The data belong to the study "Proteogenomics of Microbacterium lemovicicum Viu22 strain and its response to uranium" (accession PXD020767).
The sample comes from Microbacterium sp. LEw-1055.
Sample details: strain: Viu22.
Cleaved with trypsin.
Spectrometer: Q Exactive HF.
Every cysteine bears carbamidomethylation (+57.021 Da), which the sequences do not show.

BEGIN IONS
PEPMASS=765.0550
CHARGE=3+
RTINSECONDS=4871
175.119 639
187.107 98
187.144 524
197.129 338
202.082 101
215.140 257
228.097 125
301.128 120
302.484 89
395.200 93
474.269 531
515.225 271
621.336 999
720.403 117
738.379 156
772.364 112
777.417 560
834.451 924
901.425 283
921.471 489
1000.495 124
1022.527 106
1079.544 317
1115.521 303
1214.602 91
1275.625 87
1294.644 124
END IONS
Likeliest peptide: LTESGIHYVDVGTSGGVFGLER
ID confidence: 0.99
Modifications: none
Elemental formula: C101H157N27O34
Share of listed intensity explained: 93%
Measured neutral mass: 2292.143 Da
Order not fixed by the main ion series: L1-T2, E3-H7, G19-E21
Fragment assignments:
621.336: y5
834.451: y8
175.119: y1
777.417: y7
474.269: y4
187.144: a2
921.471: y9
197.129: b2-H2O
1079.544: y11
1115.521: b10
901.425: b8
515.225: internal HYVD
215.140: b2
738.379: b7
1000.495: b9
301.128: internal HY
720.403: y6
1022.527: y10
202.082: internal SGG
395.200: internal SGIH
1214.602: b11
1275.625: y13-H2O